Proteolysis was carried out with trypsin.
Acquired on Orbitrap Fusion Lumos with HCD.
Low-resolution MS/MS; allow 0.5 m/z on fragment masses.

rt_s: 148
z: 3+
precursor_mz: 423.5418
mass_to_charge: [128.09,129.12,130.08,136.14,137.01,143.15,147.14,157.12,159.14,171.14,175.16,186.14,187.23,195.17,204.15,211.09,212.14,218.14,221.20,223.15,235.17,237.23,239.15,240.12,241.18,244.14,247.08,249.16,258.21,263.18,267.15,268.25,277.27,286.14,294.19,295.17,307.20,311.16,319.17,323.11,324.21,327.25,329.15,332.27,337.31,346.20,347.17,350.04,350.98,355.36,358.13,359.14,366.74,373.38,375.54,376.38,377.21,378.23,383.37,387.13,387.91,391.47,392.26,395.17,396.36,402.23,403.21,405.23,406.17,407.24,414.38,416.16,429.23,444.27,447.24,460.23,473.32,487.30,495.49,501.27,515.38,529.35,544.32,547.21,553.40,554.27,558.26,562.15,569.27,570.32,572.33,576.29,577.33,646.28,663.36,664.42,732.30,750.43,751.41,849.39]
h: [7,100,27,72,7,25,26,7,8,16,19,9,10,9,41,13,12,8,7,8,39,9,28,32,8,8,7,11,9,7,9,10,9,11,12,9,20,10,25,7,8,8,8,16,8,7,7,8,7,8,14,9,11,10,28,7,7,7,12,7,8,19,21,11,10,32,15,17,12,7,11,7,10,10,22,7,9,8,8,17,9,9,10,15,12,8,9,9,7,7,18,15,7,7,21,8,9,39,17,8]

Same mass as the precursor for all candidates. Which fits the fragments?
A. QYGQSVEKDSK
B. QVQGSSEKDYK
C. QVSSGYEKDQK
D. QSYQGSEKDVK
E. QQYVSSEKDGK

Answer: E

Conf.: 99%
Annotation: 129.12 -> y1-H2O, 136.14 -> imm. Y, 204.15 -> y2, 750.43 -> y7, 240.12 -> b2-NH3, 402.23 -> b3-H2O, 239.15 -> b2-H2O, 147.14 -> y1, 319.17 -> y3, 447.24 -> y4, 663.36 -> y6, 751.41 -> y7 isotope, 501.27 -> b4-H2O, 332.27 -> y6^2, 576.29 -> y5, 429.23 -> y4-H2O, 186.14 -> y2-H2O, 664.42 -> y6 isotope, 849.39 -> y8, 646.28 -> y6-NH3, 577.33 -> y5 isotope, 347.17 -> b6^2